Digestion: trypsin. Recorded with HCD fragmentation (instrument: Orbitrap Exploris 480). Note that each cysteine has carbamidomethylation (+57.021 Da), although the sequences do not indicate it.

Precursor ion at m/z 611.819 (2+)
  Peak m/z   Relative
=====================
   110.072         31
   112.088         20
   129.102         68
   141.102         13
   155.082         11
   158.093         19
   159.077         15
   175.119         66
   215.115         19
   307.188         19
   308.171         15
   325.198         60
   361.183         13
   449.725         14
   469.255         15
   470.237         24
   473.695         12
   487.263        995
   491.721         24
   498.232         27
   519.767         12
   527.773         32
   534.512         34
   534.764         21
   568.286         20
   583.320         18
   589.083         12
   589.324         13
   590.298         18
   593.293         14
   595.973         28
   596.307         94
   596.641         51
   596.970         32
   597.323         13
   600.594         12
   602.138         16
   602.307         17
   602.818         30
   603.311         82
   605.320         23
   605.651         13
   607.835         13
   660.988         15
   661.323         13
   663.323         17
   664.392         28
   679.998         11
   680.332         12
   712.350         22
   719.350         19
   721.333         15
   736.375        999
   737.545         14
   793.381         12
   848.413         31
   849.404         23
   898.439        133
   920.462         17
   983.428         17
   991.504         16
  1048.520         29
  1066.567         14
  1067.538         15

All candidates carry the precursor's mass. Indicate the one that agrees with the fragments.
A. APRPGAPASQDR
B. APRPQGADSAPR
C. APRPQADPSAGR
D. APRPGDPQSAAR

C, i.e. APRPQADPSAGR.

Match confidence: secure
Explained peaks: {"736.375": "b7", "487.263": "y5", "898.439": "y9", "603.311": "precursor-NH3²⁺", "175.119": "y1", "325.198": "b3", "527.773": "y10²⁺", "602.818": "precursor-H2O²⁺", "1048.520": "b11", "470.237": "y5-NH3", "112.088": "imm R-NH3", "307.188": "b3-H2O", "215.115": "y2-NH3", "719.350": "b7-NH3", "158.093": "y1-NH3", "920.462": "b9", "991.504": "b10", "469.255": "y5-H2O", "308.171": "b3-NH3", "159.077": "int. SA", "449.725": "y9²⁺", "141.102": "a2"}